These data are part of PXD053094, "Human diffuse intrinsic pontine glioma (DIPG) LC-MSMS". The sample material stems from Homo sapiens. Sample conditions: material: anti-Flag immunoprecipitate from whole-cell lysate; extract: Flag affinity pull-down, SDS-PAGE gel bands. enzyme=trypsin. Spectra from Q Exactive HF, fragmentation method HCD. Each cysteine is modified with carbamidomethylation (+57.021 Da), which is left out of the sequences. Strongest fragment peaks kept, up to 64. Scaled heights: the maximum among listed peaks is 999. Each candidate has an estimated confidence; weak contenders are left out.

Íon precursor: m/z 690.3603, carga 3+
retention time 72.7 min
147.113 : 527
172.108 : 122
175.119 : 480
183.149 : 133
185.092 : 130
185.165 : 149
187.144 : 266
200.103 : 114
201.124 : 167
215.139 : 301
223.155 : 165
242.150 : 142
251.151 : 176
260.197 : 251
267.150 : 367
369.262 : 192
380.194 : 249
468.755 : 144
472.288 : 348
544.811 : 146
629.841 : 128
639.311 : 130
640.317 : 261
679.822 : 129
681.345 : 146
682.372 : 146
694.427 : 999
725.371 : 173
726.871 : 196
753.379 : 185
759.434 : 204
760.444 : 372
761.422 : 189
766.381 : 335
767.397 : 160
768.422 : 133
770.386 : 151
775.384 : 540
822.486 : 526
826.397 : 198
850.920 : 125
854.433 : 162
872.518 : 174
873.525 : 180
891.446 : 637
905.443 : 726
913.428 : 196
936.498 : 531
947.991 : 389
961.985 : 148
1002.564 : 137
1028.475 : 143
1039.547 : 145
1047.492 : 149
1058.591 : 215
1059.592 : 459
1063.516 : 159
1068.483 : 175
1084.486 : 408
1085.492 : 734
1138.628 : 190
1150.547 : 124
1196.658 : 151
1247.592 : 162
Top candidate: VIRPLDQPSSFDATPYIK and a sodium ion in place of a proton (+21.982 Da), position not fixed by the fragments (0.40); alternatively other (0.60)
Assigned peaks:
147.113 : 527 <y1>
172.108 : 122 <?>
175.119 : 480 <?>
183.149 : 133 <?>
185.092 : 130 <?>
185.165 : 149 <a2>
187.144 : 266 <?>
200.103 : 114 <?>
201.124 : 167 <?>
215.139 : 301 <?>
223.155 : 165 <?>
242.150 : 142 <?>
251.151 : 176 <?>
260.197 : 251 <y2>
267.150 : 367 <?>
369.262 : 192 <b3>
380.194 : 249 <?>
468.755 : 144 <?>
472.288 : 348 <?>
544.811 : 146 <?>
629.841 : 128 <?>
639.311 : 130 <?>
640.317 : 261 <?>
679.822 : 129 <y12-NH3++>
681.345 : 146 <?>
682.372 : 146 <?>
694.427 : 999 <b6>
725.371 : 173 <?>
726.871 : 196 <?>
753.379 : 185 <?>
759.434 : 204 <?>
760.444 : 372 <?>
761.422 : 189 <?>
766.381 : 335 <b14-H2O++>
767.397 : 160 <?>
768.422 : 133 <?>
770.386 : 151 <?>
775.384 : 540 <b14++>
822.486 : 526 <b7>
826.397 : 198 <?>
850.920 : 125 <y15++>
854.433 : 162 <?>
872.518 : 174 <?>
873.525 : 180 <?>
891.446 : 637 <?>
905.443 : 726 <b16++>
913.428 : 196 <?>
936.498 : 531 <?>
947.991 : 389 <?>
961.985 : 148 <b17++>
1002.564 : 137 <?>
1028.475 : 143 <?>
1039.547 : 145 <?>
1047.492 : 149 <?>
1058.591 : 215 <?>
1059.592 : 459 <?>
1063.516 : 159 <y9>
1068.483 : 175 <?>
1084.486 : 408 <?>
1085.492 : 734 <?>
1138.628 : 190 <?>
1150.547 : 124 <y10>
1196.658 : 151 <?>
1247.592 : 162 <y11>